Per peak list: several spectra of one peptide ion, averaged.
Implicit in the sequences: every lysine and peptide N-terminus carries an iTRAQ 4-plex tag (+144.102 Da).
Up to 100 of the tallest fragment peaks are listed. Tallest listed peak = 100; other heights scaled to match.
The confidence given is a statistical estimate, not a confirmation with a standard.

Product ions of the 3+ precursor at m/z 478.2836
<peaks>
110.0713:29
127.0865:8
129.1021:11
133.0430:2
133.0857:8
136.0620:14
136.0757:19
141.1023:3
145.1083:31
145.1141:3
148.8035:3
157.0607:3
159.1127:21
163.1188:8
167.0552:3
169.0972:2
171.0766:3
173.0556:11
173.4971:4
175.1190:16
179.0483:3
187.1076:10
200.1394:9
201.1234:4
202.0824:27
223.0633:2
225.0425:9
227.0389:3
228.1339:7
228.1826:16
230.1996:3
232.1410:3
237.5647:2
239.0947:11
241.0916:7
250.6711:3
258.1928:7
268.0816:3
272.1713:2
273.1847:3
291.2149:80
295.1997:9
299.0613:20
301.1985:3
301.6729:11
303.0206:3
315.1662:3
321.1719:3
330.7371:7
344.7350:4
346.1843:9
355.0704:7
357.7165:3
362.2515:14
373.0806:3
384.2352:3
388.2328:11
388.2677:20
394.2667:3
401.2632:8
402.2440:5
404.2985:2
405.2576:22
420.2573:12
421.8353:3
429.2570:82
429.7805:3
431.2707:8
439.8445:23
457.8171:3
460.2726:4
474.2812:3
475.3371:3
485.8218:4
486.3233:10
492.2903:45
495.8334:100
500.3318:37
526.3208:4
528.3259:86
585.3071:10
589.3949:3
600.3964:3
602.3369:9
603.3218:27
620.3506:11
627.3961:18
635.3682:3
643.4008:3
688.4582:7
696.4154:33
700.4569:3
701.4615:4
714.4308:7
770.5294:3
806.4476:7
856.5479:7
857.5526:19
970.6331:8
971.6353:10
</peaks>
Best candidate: IGNVVSVQSNK [0.99]
Mods: only the fixed ones | Share of listed intensity explained: 44% | Order taken from the database: G2-N3
Labelled peaks: 145.1083 -> intact tag, 230.1996 -> a_1, 258.1928 -> b_1, 291.2149 -> y_1, 301.6729 -> y_4-H2O++, 315.1662 -> int. SVQ, 388.2328 -> y_2-NH3, 401.2632 -> a_3, 405.2576 -> y_2, 429.2570 -> b_3, 474.2812 -> y_3-H2O, 492.2903 -> y_3, 500.3318 -> a_4, 528.3259 -> b_4, 602.3369 -> y_4-H2O, 603.3218 -> y_4-NH3, 620.3506 -> y_4, 627.3961 -> b_5, 696.4154 -> b_6-H2O, 714.4308 -> b_6, 806.4476 -> y_6

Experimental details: Source organism: Plasmodium falciparum. Fragmentation was done with HCD.